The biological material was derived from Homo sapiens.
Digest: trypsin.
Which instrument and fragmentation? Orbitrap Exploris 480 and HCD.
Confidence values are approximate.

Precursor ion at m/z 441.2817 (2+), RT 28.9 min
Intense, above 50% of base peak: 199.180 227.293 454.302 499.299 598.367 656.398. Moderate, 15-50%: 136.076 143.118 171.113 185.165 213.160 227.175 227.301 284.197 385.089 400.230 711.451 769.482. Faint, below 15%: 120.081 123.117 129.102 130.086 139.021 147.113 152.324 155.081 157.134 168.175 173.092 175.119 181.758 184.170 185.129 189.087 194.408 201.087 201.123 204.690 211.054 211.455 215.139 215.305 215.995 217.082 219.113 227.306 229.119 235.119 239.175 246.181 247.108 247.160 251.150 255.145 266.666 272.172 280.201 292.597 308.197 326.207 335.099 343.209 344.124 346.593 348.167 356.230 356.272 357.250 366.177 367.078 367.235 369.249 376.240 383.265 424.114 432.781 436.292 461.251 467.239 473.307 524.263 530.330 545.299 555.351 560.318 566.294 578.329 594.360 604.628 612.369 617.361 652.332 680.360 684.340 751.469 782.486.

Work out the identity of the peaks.
a2 = 143.12, b2 = 171.11, y1 = 175.12, y2-NH3 = 255.15, y2 = 272.17, b3 = 284.20, y3 = 343.21, y7(2+) = 356.23, int IVVG = 369.25, b4 = 383.27, y4 = 400.23, y5 = 499.30, y6 = 598.37, y7 = 711.45, y8 = 782.49

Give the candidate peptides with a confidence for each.
VAIVVGAPR (very strong, 99%)

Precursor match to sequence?
Referenced to the computed m/z of 441.2820, the error is -0.7 ppm.